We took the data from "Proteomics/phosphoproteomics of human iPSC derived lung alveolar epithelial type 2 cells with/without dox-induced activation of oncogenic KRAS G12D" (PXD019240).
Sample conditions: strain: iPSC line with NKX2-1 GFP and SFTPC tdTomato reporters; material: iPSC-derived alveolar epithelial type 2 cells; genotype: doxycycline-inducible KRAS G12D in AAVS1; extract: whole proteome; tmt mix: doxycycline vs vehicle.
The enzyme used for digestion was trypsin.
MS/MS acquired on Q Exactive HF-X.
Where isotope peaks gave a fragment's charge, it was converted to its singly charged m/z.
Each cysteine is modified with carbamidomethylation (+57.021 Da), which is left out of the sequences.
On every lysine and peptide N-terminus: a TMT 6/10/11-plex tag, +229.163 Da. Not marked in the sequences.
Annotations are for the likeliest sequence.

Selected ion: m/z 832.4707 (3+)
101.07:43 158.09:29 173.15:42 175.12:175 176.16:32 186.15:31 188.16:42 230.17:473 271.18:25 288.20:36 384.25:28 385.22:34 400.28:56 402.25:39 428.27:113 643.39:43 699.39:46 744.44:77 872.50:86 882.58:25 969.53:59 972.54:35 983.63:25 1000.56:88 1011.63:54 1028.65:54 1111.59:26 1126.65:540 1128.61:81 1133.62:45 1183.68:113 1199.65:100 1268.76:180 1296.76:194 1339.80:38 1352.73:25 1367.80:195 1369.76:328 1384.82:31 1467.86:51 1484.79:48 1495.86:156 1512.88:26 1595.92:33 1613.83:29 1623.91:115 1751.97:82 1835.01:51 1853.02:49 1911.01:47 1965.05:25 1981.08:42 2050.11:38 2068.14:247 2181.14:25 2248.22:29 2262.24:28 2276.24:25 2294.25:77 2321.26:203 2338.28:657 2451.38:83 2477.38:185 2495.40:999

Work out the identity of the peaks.
101.07 → imm Q
158.09 → y(1)-NH3
175.12 → y(1)
230.17 → intact tag
271.18 → y(2)-NH3
288.20 → y(2)
385.22 → y(3)-NH3
400.28 → a(2)
402.25 → y(3)
428.27 → b(2)
643.39 → y(5)
699.39 → PKED internal
744.44 → y(6)
872.50 → y(7)
882.58 → b(4)
983.63 → a(5)
1000.56 → y(8)
1011.63 → b(5)
1111.59 → y(9)-NH3
1126.65 → b(6)
1128.61 → y(9)
1183.68 → b(7)
1199.65 → y(10)
1268.76 → a(8)
1296.76 → b(8)
1339.80 → a(9)
1352.73 → y(12)-NH3
1367.80 → b(9)
1369.76 → y(12)
1467.86 → a(10)
1484.79 → y(13)
1495.86 → b(10)
1595.92 → a(11)
1613.83 → y(14)
1623.91 → b(11)
1751.97 → b(12)
1835.01 → b(13)-H2O
1853.02 → b(13)
1981.08 → b(14)
2050.11 → y(16)-H2O
2068.14 → y(16)
2495.40 → parent

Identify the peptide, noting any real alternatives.
* PTPKEDGLAQQQTQLNLR: 99%